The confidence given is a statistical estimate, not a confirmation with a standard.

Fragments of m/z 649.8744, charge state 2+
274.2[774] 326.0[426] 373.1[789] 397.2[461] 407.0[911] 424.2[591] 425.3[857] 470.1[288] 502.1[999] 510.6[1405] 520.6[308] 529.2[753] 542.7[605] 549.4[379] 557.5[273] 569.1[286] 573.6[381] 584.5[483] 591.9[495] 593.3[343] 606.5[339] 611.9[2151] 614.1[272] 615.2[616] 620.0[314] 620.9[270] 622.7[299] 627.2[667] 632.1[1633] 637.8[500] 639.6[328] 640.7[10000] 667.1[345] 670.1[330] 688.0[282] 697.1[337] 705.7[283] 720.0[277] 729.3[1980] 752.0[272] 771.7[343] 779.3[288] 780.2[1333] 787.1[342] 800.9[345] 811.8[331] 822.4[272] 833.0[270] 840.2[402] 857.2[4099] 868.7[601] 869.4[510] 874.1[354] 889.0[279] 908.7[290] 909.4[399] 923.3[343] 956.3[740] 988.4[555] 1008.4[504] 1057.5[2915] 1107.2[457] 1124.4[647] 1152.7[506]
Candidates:
1. QITVQNLEVVR - very high, 99%
PTMs: none; Molecular formula: C56H99N17O18; Mass error: -0.9 ppm; Share of listed intensity explained: 55%; Bond coverage: 9 of 10; Order not shown by the fragments: Q1-I2
Labelled peaks: 640.7: precursor-H2O++; 857.2: y7; 1057.5: y9; 729.3: y6; 780.2: b7-NH3; 502.1: y4; 425.3: b4-NH3; 373.1: y3; 274.2: y2; 956.3: y8; 1124.4: b10; 615.2: y5; 424.2: b4-H2O; 1008.4: b9-NH3; 326.0: b3-NH3; 909.4: b8-NH3; 779.3: b7-H2O

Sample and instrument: For digestion, trypsin was used. MS instrument: Orbitrap Fusion Lumos | fragmentation: CID. Fragments were measured at unit resolution, so match them within 0.5 m/z.